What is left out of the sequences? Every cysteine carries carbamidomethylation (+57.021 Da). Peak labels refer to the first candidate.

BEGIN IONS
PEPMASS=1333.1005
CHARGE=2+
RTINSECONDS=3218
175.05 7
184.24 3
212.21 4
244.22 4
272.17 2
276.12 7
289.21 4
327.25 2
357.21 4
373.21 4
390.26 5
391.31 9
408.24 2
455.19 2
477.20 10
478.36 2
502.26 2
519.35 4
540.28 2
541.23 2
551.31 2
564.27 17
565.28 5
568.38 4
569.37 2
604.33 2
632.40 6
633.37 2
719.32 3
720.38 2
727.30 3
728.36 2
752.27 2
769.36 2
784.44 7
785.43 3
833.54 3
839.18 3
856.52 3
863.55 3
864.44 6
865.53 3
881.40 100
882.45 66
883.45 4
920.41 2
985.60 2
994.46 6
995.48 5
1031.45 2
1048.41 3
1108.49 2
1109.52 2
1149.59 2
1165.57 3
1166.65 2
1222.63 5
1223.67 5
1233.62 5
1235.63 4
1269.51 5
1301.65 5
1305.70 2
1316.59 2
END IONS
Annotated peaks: 175.05 y1, 289.21 y2, 390.26 y3, 477.20 y4, 564.27 y5, 727.30 y6, 784.44 y7, 881.40 y8, 994.46 y9, 1165.57 y11, 1222.63 y12, 276.12 b2, 391.31 b3, 519.35 b4, 632.40 b5, 719.32 b6, 833.54 b7, 920.41 b8, 1048.41 b9, 1149.59 b10, 863.55 y8-H2O, 502.26 b4-NH3, 1031.45 b9-NH3, 604.33 a5, 478.36 y4 13C, 565.28 y5 13C, 633.37 b5 13C, 720.38 b6 13C, 785.43 y7 13C, 882.45 y8 13C, 1166.65 y11 13C, 1223.67 y12 13C
Shortlist:
  M(+15.99)KDQLSNSQTFM(+15.99)GGNIPGYSSTNR (99%)
Chemical formula: C109H173N33O41S2
Precursor error: -1.6 ppm
Matched intensity: 76%
Bond coverage: 20 of 23
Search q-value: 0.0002
Precursor neutral mass: 2664.186 Da

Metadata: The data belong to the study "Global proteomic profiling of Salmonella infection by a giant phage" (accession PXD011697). Sample details: organism: Salmonella enterica serovar Typhimurium; material: cells; medium: M9CA medium with glucose. Cleavage enzyme: trypsin. The instrument in this experiment was Orbitrap Fusion Lumos. Fragment m/z values are accurate only to about 0.5.